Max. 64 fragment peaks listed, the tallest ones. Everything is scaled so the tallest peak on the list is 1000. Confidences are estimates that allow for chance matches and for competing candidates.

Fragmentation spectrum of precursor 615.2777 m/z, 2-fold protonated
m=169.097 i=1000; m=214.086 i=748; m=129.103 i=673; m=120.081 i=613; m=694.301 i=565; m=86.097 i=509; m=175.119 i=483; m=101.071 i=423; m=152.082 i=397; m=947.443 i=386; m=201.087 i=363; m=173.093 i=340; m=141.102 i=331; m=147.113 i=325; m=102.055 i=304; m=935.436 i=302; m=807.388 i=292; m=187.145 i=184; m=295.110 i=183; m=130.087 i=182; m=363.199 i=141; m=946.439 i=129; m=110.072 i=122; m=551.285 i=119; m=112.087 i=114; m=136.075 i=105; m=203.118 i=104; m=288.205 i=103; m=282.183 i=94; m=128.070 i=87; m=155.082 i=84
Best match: FM[+15.9949]QISEDSTR (0.99)
Calculated monoisotopic mass: 1228.5394 Da
Precursor mass error: +1.2 ppm
Intensity explained: 40%
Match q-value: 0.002
Species: Homo sapiens
Precursor neutral mass: 1228.541 Da
Fragment matches: 120.081 immonium F; 694.301 y_6; 86.097 immonium L/I; 175.119 y_1; 101.071 immonium Q; 102.055 immonium E; 935.436 y_8; 807.388 y_7; 295.110 b_2; 363.199 y_3; 112.087 immonium R-NH3

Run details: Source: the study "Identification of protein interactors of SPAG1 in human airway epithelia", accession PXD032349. Biological source: Homo sapiens. The digest was prepared with trypsin. Spectra from Q Exactive HF, fragmentation method HCD.